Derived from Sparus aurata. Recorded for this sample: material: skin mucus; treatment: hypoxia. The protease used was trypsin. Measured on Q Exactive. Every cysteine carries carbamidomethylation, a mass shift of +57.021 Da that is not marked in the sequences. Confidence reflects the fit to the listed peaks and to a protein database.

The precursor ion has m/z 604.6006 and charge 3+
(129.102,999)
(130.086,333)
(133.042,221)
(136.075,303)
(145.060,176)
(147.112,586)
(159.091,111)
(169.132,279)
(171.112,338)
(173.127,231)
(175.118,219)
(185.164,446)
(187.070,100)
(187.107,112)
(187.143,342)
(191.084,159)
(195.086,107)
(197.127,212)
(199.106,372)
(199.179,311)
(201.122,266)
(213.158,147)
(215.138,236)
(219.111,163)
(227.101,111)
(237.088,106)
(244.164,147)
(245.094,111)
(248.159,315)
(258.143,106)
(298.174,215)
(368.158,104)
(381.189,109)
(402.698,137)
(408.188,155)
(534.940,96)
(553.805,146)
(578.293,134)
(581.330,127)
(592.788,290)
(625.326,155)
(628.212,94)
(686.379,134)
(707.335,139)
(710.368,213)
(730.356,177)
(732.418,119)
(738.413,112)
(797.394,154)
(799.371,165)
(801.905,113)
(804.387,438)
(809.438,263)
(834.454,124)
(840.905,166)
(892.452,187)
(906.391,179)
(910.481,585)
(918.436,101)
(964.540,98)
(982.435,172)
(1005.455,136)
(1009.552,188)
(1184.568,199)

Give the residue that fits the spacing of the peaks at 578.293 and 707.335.
The distance between the peaks is 129.042, which fits the residue mass of glutamate (E), 129.043.

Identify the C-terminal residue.
Lysine (K)

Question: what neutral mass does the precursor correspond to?
First m/z − 1.00728, then × 3: 1810.780 Da.

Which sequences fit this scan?
1) SGCEGHPPWPEGICTK [near certain]

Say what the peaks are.
129.102: y1-H2O+, 147.112: y1+, 804.387: y7+, 130.086: y1-NH3+, 248.159: y2+, 592.788: y10++, 133.042: imm C(cam), 1184.568: y10+, 906.391: precursor++, 145.060: b2+, 408.188: y3+, 707.335: y6+, 402.698: y7++, 578.293: y5+, 159.091: imm W, 381.189: internal PPW, 628.212: b6+

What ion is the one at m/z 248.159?
Ion y2+ is the peak at m/z 248.159: the last 2 residues (TK), charge 1+.

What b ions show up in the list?
b2 and b6.

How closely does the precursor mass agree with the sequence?
That is an error of +1.8 ppm, since the calculated m/z is 604.5995.